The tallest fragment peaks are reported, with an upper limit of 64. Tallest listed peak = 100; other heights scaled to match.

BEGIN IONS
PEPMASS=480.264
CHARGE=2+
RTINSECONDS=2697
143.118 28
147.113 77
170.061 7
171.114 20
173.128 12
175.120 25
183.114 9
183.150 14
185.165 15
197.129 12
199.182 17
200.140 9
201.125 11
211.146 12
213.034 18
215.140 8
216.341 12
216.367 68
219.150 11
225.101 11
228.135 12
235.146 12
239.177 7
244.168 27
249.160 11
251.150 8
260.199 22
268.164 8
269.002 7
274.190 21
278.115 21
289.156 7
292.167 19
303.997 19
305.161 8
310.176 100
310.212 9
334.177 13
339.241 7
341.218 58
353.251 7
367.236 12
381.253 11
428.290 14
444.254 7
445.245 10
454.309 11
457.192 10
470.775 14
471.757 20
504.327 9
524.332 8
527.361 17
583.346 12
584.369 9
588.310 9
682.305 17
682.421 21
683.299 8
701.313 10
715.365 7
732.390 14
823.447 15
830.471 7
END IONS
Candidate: GGYVELPPK
P(correct): 0.99
Calculated mass: 958.5124 Da
Explained intensity: 23%
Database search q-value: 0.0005
Taxon: Bos taurus
Precursor neutral mass: 958.513 Da
Order not fixed by the main ion series: G1-Y3
Fragment annotation:
- 147.113: y1
- 244.168: y2
- 278.115: b3
- 341.218: y3
- 454.309: y4
- 471.757: prec-NH3^2+
- 583.346: y5
- 682.421: y6

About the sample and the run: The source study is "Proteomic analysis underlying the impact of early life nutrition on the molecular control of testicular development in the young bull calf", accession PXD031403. The material is from Bos taurus. Experimental condition: material: testes parenchyma. Digested with trypsin. Spectra were recorded on Q Exactive using HCD fragmentation.